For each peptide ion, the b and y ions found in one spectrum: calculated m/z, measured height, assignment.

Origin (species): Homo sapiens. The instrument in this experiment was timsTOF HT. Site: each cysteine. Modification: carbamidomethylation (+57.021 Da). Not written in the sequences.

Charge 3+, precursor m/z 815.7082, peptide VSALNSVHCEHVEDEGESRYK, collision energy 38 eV
(310.176 38) (y2)
(371.229 71) (b4)
(553.309 60) (y4)
(671.372 46) (b7)
(739.373 46) (y6)
(819.347 46) (y13++)
(868.416 36) (y7)
(946.908 46) (b17++)
(980.926 43) (y16++)
(983.443 100) (y8)
(1094.490 72) (y18++)
(1130.008 51) (y19++)
(1211.554 55) (y10)

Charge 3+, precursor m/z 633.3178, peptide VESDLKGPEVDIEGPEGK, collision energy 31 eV
(229.118 76) (b2)
(316.150 37) (b3)
(333.177 62) (y3)
(365.193 76) (y7++)
(430.230 47) (y4)
(478.240 81) (b9++)
(487.251 47) (y5)
(585.288 66) (y11++)
(616.294 62) (y6)
(672.356 39) (b6)
(677.846 57) (y13++)
(729.378 100) (y7)
(734.388 82) (y14++)
(791.902 52) (y15++)
(826.430 42) (b8)
(835.418 41) (y16++)
(844.405 60) (y8)
(899.939 52) (y17++)
(943.473 17) (y9)
(955.473 16) (b9)
(1054.542 58) (b10)
(1169.568 29) (y11)
(1226.590 34) (y12)
(1354.685 51) (y13)

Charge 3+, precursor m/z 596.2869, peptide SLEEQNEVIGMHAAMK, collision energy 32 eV
(664.826 55) (y12++)
(701.310 21) (b6)
(729.347 35) (y13++)
(745.348 25) (y7)
(830.353 17) (b7)
(850.411 50) (y15++)
(858.432 78) (y8)
(929.421 43) (b8)
(957.501 100) (y9)

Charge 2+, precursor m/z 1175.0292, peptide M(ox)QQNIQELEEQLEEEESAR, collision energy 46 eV
(276.101 96) (b2)
(333.188 27) (y3)
(404.160 65) (b3)
(462.231 77) (y4)
(518.203 23) (b4)
(591.273 33) (y5)
(720.316 100) (y6)
(759.345 32) (b6)
(849.358 26) (y7)
(888.388 60) (b7)
(962.443 25) (y8)
(1001.472 72) (b8)
(1090.501 31) (y9)
(1629.742 25) (b13)

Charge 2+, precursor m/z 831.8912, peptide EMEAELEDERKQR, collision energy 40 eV
(431.272 100) (y3)
(590.213 97) (b5)
(716.416 21) (y5)
(831.443 100) (y6)
(947.366 29) (b8)

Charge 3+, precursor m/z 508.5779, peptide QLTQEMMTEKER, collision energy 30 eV
(304.162 29) (y2)
(331.677 38) (y5++)
(343.198 11) (b3)
(432.257 31) (y3)
(462.717 48) (y7++)
(527.239 100) (y8++)
(561.299 37) (y4)
(600.299 45) (b5)
(662.347 24) (y5)
(793.387 12) (y6)
(924.428 27) (y7)
(1053.470 14) (y8)

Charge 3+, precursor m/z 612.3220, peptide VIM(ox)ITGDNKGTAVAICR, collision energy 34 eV
(448.234 29) (y3)
(473.279 47) (b4)
(488.274 53) (y9++)
(519.271 42) (y4)
(618.339 61) (y5)
(631.320 97) (y12++)
(681.843 71) (y13++)
(689.376 35) (y6)
(738.385 100) (y14++)
(746.375 67) (b7)
(790.424 71) (y7)
(811.903 70) (y15++)
(847.445 54) (y8)
(975.540 38) (y9)
(1261.632 18) (y12)

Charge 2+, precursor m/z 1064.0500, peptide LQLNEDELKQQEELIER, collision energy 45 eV
(598.320 39) (b5)
(659.372 100) (y5)
(955.473 29) (b8)
(1044.532 35) (y8)
(1083.568 65) (b9)
(1211.627 28) (b10)

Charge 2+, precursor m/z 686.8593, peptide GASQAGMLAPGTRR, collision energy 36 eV
(586.342 89) (y5)
(603.255 64) (b7)
(657.379 100) (y6)
(901.504 69) (y8)
(958.525 68) (y9)

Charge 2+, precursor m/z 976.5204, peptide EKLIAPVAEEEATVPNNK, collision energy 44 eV
(258.145 75) (b2)
(261.156 40) (y2)
(371.229 63) (b3)
(472.251 72) (y4)
(484.313 52) (b4)
(555.350 100) (b5)
(571.320 26) (y5)
(672.367 32) (y6)
(743.405 41) (y7)
(751.471 18) (b7)
(822.508 22) (b8)
(872.447 28) (y8)
(951.551 57) (b9)
(1001.490 29) (y9)
(1130.532 72) (y10)
(1201.570 20) (y11)
(1209.636 25) (b11)
(1381.721 22) (b13)
(1397.691 32) (y13)
(1468.728 36) (y14)
(1480.789 23) (b14)

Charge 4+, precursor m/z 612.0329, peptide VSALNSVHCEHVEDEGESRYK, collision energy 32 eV
(553.309 62) (y4)
(674.810 22) (y11++)
(739.373 53) (y6)
(887.876 100) (y14++)
(983.443 32) (y8)
(1037.948 39) (y17++)
(1112.485 78) (y9)

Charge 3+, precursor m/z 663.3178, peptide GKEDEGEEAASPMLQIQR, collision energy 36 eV
(303.178 42) (y2)
(416.262 99) (y3)
(430.193 50) (b4)
(443.252 61) (y7++)
(486.768 45) (y8++)
(544.320 51) (y4)
(559.236 100) (b5)
(616.257 32) (b6)
(657.404 42) (y5)
(666.275 61) (b13++)
(745.300 86) (b7)
(788.445 78) (y6)
(874.342 41) (b8)
(885.497 41) (y7)
(945.380 50) (b9)
(972.530 53) (y8)
(1016.417 36) (b10)
(1043.567 28) (y9)
(1103.449 30) (b11)
(1114.604 26) (y10)

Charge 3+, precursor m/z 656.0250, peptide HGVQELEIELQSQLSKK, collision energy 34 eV
(397.196 45) (b7++)
(422.215 67) (b4)
(466.282 100) (y8++)
(475.324 24) (y4)
(518.259 34) (b9++)
(530.803 48) (y9++)
(551.257 79) (b5)
(587.346 15) (y10++)
(603.382 26) (y5)
(638.830 64) (b11++)
(664.341 51) (b6)
(690.414 39) (y6)
(793.384 37) (b7)
(818.473 56) (y7)
(886.494 50) (y15++)
(906.468 35) (b8)
(915.004 23) (y16++)
(931.557 12) (y8)
(1035.510 22) (b9)
(1060.600 27) (y9)
(1148.595 23) (b10)
(1173.684 14) (y10)

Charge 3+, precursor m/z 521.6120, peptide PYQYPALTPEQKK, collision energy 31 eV
(261.123 53) (b2)
(275.208 14) (y2)
(315.184 46) (y5++)
(365.708 50) (y6++)
(389.182 50) (b3)
(403.266 28) (y3)
(506.295 22) (y9++)
(532.309 24) (y4)
(552.245 100) (b4)
(587.827 15) (y10++)
(629.362 59) (y5)
(649.298 16) (b5)
(720.335 94) (b6)
(730.409 62) (y6)
(833.419 27) (b7)
(843.493 20) (y7)
(914.531 23) (y8)
(1011.583 20) (y9)